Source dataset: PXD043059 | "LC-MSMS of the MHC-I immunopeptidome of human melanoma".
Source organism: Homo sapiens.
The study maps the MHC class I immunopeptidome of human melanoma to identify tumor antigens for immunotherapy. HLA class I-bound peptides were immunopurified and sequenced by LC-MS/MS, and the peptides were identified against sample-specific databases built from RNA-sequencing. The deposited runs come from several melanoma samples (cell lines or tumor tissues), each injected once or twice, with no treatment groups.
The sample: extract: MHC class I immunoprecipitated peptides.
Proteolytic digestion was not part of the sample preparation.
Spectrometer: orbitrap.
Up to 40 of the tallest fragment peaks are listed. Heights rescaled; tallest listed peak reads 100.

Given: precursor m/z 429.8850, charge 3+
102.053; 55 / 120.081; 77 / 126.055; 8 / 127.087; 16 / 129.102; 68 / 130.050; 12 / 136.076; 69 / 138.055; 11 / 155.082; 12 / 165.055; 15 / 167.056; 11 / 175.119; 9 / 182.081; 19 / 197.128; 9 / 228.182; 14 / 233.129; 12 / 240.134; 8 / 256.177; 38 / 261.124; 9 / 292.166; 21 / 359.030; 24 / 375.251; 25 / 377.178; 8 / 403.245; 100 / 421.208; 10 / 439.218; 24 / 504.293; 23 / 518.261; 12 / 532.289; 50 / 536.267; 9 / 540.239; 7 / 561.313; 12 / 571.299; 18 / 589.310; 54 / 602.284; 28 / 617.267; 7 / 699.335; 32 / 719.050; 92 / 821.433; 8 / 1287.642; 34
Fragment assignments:
- b2-NH3++, 120.081
- int GP-CO, 127.087
- immonium Y, 136.076
- int GP, 155.082
- y1, 182.081
- a2, 228.182
- int PY-CO, 233.129
- b2, 256.177
- int PY, 261.124
- int YK, 292.166
- a3, 375.251
- b3, 403.245
- y3-H2O, 421.208
- y3, 439.218
- a4, 504.293
- int PYKE, 518.261
- b4, 532.289
- a5, 561.313
- b5-H2O, 571.299
- b5, 589.310
- y4, 602.284
- y5, 699.335
- prec, 1287.642
Best candidate: RVFEGPYKEY
Confidence: almost certain, 99%
Molecular formula: C61H86N14O17; Calculated mass: 1286.6295 Da; Error: +2.8 ppm; Cleavages seen: 7 of 9; Measured neutral mass: 1286.633 Da; Stretches of unproven order: R1-V2, K8-E9